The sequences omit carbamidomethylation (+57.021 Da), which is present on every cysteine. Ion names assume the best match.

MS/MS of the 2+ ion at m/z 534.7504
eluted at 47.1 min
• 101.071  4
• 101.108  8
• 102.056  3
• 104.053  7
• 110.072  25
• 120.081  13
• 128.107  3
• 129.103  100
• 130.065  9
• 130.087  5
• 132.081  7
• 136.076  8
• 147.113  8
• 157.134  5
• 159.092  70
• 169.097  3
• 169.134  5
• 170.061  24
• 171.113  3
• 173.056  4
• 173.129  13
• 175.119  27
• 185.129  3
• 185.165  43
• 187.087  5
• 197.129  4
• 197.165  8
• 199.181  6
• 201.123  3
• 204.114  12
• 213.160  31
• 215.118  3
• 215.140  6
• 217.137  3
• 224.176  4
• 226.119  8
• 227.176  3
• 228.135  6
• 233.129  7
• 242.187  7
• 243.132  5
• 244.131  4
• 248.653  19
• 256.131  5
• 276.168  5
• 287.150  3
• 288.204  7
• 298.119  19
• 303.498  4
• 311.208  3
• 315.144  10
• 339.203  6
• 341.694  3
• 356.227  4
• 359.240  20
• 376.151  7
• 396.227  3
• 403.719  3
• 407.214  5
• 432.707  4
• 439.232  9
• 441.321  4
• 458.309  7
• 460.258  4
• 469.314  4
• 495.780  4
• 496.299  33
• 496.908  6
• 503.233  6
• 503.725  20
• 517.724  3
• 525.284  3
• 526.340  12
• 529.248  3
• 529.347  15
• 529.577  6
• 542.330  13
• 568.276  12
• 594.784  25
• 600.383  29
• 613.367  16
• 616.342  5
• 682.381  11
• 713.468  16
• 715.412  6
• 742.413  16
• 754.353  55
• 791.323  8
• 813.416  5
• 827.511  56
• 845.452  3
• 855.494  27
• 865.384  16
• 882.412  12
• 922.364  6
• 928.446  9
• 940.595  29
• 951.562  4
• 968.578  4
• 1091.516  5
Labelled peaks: 175.119 is y1 | 276.168 is y2 | 439.232 is y3 | 568.276 is y4 | 754.353 is y5 | 882.412 is y6 | 315.144 is b2 | 865.384 is y6-NH3 | 432.707 is y6-H2O++ | 298.119 is b2-NH3 | 287.150 is a2 | 101.071 is imm. Q | 102.056 is imm. E | 136.076 is imm. Y | 159.092 is imm. W
Best match: WQWEYTR
Estimated confidence: very strong, 99%
Mods: none | Calculated monoisotopic mass: 1067.4825 Da | Share of listed intensity explained: 22% | Precursor neutral mass: 1067.486 Da

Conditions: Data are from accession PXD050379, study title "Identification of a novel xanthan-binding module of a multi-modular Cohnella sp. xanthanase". Organism(s): Cohnella sp. Protein cleavage by trypsin. Recorded with HCD fragmentation (instrument: Q Exactive HF).